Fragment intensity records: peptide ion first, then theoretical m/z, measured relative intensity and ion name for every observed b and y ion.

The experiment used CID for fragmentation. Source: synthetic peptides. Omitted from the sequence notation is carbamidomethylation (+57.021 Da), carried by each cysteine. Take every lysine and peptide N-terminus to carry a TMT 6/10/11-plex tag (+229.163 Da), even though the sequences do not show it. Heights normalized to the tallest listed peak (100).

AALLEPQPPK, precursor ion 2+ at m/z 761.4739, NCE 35
301.207	5	b1
372.244	10	b2
376.276	24	y1
398.250	1	y5++
473.328	6	y2
485.328	23	b3
570.381	73	y3
598.413	23	b4
698.440	3	y4
727.455	100	b5
795.493	67	y5
824.508	3	b6
924.535	15	y6
952.567	29	b7
1037.619	11	y7
1049.619	1	b8
1146.672	5	b9
1150.703	5	y8
1221.740	3	y9

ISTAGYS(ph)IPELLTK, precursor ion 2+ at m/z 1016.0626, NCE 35
343.254	13	b1
376.276	36	y1
430.286	7	b2
477.323	15	y2
521.839	3	y7++
531.334	9	b3
590.407	12	y3
602.371	17	b4
605.338	2	y8++
659.393	12	b5
686.870	5	y9++
703.492	17	y4
715.381	8	y10++
750.899	8	y11++
801.423	8	y12++
822.456	28	b6
832.534	9	y5
844.939	9	y13++
929.587	100	y6
989.454	18	b7
1042.671	35	y7
1102.538	3	b8
1199.591	5	b9
1209.669	9	y8
1328.634	7	b10
1372.733	4	y9
1429.754	8	y10
1441.718	3	b11
1500.791	4	y11
1554.802	5	b12
1601.839	3	y12
1655.849	5	b13
1688.871	4	y13

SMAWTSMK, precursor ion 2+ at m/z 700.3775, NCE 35
317.202	33	b1
376.276	48	y1
448.243	62	b2
507.316	38	y2
519.280	100	b3
594.348	65	y3
695.396	14	y4
705.359	19	b4
806.407	38	b5
881.475	97	y5
893.439	22	b6
952.512	60	y6
1024.479	16	b7
1083.553	36	y7

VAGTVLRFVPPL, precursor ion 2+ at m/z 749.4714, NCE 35
229.155	12	y2
326.207	51	y3
329.239	12	b1
400.276	6	b2
425.276	1	y4
457.297	3	b3
463.803	20	b7++
521.326	2	y9++
537.337	20	b8++
549.837	2	y10++
558.345	6	b4
572.344	19	y5
585.356	8	y11++
586.871	57	b9++
635.398	29	b10++
657.413	15	b5
683.924	18	b11++
728.445	21	y6
770.497	7	b6
841.529	7	y7
926.598	4	b7
940.598	3	y8
1041.646	4	y9
1073.667	7	b8
1098.667	18	y10
1169.704	30	y11
1172.735	100	b9
1269.788	7	b10

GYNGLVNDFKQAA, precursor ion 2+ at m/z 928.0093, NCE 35
287.192	3	b1
450.255	10	b2
511.777	2	y7++
564.298	15	b3
621.319	12	b4
646.409	12	y4
734.403	39	b5
783.938	37	b10++
784.917	43	y12++
793.477	100	y5
833.472	43	b6
847.967	90	b11++
883.486	78	b12++
908.504	19	y6
947.515	8	b7
1022.547	32	y7
1062.542	80	b8
1121.615	19	y8
1209.610	8	b9
1234.699	5	y9
1291.721	53	y10
1405.764	8	y11
1566.868	2	b10
1568.827	2	y12

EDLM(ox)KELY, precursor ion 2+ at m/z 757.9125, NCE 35
359.213	11	b1
474.240	54	b2
546.312	6	b5++
578.810	52	y7++
587.324	11	b3
610.833	54	b6++
667.375	100	b7++
734.359	7	b4
781.466	7	y4
928.501	4	y5
1041.585	21	y6
1156.612	7	y7

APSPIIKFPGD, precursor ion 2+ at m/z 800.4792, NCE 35
288.119	4	y3
301.207	26	b1
398.260	1	b2
435.187	4	y4
485.292	9	b3
558.337	7	y8++
583.389	47	b7++
650.379	12	y10++
656.923	100	b8++
695.429	11	b5
705.450	4	b9++
733.960	30	b10++
808.513	6	b6
905.529	11	y6
1018.613	2	y7
1115.666	16	y8
1165.771	5	b7
1202.698	4	y9
1299.751	57	y10
1312.839	2	b8

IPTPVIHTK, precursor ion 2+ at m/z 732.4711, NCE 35
343.254	43	b1
376.276	6	y1
462.297	9	y6++
477.323	14	y2
512.821	1	y7++
541.355	6	b3
561.348	13	y8++
614.382	16	y3
737.476	2	b5
850.560	7	b6
923.588	12	y6
987.619	5	b7
1024.635	1	y7
1088.667	3	b8
1121.688	100	y8

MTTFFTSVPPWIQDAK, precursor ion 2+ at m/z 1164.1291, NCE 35
361.211	1	b1
376.276	2	y1
447.313	10	y2
462.258	1	b2
562.340	3	y3
563.306	4	b3
592.337	1	y8++
690.398	4	y4
710.374	8	b4
803.482	3	y5
857.443	11	b5
958.491	11	b6
984.027	1	y15++
989.562	6	y6
1045.523	18	b7
1086.615	7	y7
1144.591	24	b8
1183.667	100	y8
1282.736	6	y9
1369.768	6	y10
1470.815	7	y11
1617.884	4	y12
1764.952	1	y13
1765.918	1	b13
1880.945	3	b14

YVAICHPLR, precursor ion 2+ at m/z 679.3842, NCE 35
288.203	9	y2
385.256	32	y3
393.234	71	b1
398.218	5	y6++
433.737	14	y7++
483.271	5	y8++
487.260	36	b6++
492.302	62	b2
522.315	27	y4
535.786	16	b7++
563.339	94	b3
592.328	42	b8++
682.345	3	y5
795.429	51	y6
836.454	65	b5
866.466	100	y7
965.535	100	y8
973.513	56	b6
1070.565	7	b7
1183.650	75	b8